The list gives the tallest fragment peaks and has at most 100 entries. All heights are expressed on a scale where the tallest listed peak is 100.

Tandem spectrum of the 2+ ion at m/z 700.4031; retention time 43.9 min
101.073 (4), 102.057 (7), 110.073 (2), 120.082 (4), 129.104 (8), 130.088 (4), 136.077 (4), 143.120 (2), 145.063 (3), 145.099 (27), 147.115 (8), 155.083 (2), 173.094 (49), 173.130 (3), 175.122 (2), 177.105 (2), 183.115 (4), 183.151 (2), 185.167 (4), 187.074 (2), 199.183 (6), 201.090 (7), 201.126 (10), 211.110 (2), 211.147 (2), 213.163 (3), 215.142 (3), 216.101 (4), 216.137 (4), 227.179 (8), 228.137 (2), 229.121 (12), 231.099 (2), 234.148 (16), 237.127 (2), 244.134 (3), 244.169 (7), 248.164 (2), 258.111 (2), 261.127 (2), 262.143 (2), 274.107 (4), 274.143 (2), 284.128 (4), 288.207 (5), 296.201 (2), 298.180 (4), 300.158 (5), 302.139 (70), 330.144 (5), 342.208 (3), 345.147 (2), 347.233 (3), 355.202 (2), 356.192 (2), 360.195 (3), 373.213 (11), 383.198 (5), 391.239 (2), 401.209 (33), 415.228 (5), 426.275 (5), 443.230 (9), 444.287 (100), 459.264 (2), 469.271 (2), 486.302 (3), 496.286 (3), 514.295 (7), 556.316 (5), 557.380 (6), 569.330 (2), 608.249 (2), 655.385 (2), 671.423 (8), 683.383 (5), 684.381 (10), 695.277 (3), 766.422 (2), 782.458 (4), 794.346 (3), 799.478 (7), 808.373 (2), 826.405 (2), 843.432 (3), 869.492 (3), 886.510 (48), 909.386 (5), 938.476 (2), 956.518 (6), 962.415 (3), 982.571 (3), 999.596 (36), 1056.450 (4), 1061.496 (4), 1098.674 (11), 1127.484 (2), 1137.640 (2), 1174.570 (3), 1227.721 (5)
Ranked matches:
#1 TAEVISQNIPLSK (confidence 0.99)
Modifications: none; Chemical formula: C61H106N16O21; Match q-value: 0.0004; Protein's organism: Carnobacterium maltaromaticum; Neutral mass: 1398.792 Da
Fragment matches:
147.12: y1
234.15: y2
347.23: y3
444.29: y4
671.42: y6
799.48: y7
886.51: y8
999.60: y9
1098.67: y10
1227.72: y11
173.09: b2
302.14: b3
401.21: b4
514.30: b5
843.43: b8
956.52: b9
129.10: y1-H2O
130.09: y1-NH3
216.14: y2-H2O
426.28: y4-H2O
782.46: y7-NH3
391.24: y7-H2O^2
869.49: y8-NH3
982.57: y9-NH3
155.08: b2-H2O
284.13: b3-H2O
383.20: b4-H2O
496.29: b5-H2O
826.41: b8-NH3
145.10: a2
274.14: a3
373.21: a4
486.30: a5
173.13: internal-IS-CO
183.12: internal-IS-H2O
183.15: internal-IP-CO
185.17: internal-VI-CO
201.09: internal-AE
201.13: internal-IS
211.11: internal-EV-H2O
211.15: internal-IP
213.16: internal-VI
216.10: internal-SQ
228.14: internal-NI
229.12: internal-EV
298.18: internal-PLS
300.16: internal-AEV
330.14: internal-SQN
342.21: internal-EVI
443.23: internal-ISQN
101.07: Imm-Q
102.06: Imm-E

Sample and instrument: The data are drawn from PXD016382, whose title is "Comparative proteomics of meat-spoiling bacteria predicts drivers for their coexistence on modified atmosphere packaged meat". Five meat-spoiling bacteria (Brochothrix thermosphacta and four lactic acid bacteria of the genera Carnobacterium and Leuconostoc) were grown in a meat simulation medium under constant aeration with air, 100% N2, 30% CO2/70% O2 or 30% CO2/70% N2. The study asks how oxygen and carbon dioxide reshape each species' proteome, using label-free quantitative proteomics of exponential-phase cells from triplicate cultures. Conditions of this sample: material: bacterial cells; medium: meat simulation medium; time: exponential growth phase. enzyme=trypsin. Spectra were acquired by HCD fragmentation; the instrument was Q Exactive HF-X.